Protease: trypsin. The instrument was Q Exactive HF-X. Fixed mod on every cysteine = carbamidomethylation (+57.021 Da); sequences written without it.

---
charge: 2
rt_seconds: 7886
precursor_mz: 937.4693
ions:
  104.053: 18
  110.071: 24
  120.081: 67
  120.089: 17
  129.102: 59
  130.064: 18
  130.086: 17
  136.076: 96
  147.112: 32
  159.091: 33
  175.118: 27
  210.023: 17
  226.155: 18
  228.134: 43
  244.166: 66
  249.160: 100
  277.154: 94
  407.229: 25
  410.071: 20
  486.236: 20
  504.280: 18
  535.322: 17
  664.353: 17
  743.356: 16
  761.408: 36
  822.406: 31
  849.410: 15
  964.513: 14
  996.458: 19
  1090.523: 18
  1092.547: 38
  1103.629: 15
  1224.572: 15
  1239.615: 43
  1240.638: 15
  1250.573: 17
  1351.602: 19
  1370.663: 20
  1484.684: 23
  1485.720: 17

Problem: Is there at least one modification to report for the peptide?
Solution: No, none.

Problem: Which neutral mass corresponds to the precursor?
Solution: Neutral mass: 1872.924 Da; formula: (m/z − 1.00728) × 2.

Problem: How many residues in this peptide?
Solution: 15 residues.

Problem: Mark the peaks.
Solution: 147.112 -> y1 | 244.166 -> y2 | 407.229 -> y3 | 535.322 -> y4 | 1092.547 -> y9 | 1239.615 -> y10 | 1370.663 -> y11 | 1484.684 -> y12 | 277.154 -> b2 | 504.280 -> b4 | 129.102 -> y1-H2O | 130.086 -> y1-NH3 | 226.155 -> y2-H2O | 249.160 -> a2 | 228.134 -> internal IN | 104.053 -> imm. M | 120.081 -> imm. F | 136.076 -> imm. Y

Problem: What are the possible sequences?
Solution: YLINMFEEAVEKYPK
ID confidence: near certain
Runners-up: n/a